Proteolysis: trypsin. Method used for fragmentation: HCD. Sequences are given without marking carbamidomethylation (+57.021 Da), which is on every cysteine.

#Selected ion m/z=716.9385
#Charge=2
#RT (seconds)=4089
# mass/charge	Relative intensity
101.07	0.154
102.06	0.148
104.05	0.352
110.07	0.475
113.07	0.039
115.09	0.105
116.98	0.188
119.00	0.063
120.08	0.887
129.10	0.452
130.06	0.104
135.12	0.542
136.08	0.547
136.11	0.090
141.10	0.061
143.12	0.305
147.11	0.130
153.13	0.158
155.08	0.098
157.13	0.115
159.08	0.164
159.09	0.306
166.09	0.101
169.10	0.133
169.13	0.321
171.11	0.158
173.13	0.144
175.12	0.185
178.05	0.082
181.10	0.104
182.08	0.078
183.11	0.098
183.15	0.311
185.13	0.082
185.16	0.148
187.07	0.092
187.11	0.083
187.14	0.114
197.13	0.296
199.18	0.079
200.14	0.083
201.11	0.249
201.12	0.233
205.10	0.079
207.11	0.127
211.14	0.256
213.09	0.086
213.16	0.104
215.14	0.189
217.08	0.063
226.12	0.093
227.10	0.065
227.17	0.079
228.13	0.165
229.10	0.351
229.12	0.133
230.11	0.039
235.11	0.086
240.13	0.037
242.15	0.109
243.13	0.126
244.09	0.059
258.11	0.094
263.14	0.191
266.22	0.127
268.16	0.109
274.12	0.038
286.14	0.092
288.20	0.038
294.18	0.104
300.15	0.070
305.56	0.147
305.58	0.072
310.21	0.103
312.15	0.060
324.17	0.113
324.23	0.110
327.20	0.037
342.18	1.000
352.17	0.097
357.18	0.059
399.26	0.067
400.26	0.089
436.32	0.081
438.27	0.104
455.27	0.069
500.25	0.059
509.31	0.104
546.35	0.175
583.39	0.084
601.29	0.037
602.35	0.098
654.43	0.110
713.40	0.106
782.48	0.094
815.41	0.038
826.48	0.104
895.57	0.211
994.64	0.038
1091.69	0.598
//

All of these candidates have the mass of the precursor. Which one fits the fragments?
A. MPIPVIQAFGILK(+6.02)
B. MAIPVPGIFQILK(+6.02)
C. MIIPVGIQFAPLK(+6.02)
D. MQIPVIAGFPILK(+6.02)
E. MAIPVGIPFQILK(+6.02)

Choice A (MPIPVIQAFGILK(+6.02)). Match counts for b and y ions: 12 for A, 3 for B, 3 for C, 2 for D and 3 for E.

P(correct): 99%
Peak identities: 153.13 is y1; 266.22 is y2; 436.32 is y4; 583.39 is y5; 654.43 is y6; 782.48 is y7; 895.57 is y8; 994.64 is y9; 1091.69 is y10; 546.35 is y10(2+); 229.10 is b2; 342.18 is b3; 135.12 is y1-H2O; 136.11 is y1-NH3; 324.17 is b3-H2O; 201.11 is a2; 310.21 is IPV internal; 438.27 is PVIQ internal; 509.31 is PVIQA internal; 101.07 is immonium Q; 104.05 is immonium M; 120.08 is immonium F